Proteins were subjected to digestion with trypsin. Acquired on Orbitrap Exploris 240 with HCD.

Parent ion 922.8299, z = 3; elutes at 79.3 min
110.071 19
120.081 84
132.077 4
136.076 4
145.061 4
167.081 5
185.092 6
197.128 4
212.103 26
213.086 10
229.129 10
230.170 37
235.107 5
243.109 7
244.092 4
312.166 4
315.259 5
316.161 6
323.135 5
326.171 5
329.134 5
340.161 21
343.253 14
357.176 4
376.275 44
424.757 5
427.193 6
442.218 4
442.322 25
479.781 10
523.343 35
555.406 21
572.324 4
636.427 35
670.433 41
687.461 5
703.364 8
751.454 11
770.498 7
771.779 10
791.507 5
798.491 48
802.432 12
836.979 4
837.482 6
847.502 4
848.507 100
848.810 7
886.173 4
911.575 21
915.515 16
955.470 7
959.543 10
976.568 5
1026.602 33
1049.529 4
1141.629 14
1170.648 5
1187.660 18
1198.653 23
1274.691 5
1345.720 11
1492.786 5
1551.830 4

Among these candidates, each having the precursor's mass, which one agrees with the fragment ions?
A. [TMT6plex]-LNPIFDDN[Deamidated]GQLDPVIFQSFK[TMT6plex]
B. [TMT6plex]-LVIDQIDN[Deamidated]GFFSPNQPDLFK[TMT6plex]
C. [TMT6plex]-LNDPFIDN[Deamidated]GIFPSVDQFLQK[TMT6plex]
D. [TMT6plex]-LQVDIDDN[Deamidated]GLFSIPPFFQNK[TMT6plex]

B, that is, [TMT6plex]-LVIDQIDN[Deamidated]GFFSPNQPDLFK[TMT6plex]. The counts of b and y ions that match are 3 for A, 20 for B, 3 for C and 3 for D.

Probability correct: 99%
Ion assignments: 848.507 = y5+; 120.081 = imm(F); 798.491 = b5+; 376.275 = y1+; 670.433 = b4+; 230.170 = cleaved tag; 636.427 = y3+; 523.343 = y2+; 1026.602 = b7+; 212.103 = internal PN; 442.322 = b2+; 1198.653 = b9+; 555.406 = b3+; 911.575 = b6+; 340.161 = internal PNQ; 1187.660 = y8+; 1141.629 = b8+; 343.253 = b1+; 751.454 = y4+; 1345.720 = b10+; 479.781 = y6-H2O++; 213.086 = internal PD; 959.543 = y6-NH3+; 770.498 = a5+; 243.109 = internal NQ; 427.193 = internal SPNQ; 185.092 = internal SP; 326.171 = internal PDL; 315.259 = a1+; 235.107 = internal FS; 167.081 = internal SP-H2O; 976.568 = y6+; 424.757 = y5++; 1492.786 = b11+; 1170.648 = a9+; 1274.691 = y9+; 357.176 = internal IDQ; 244.092 = internal DQ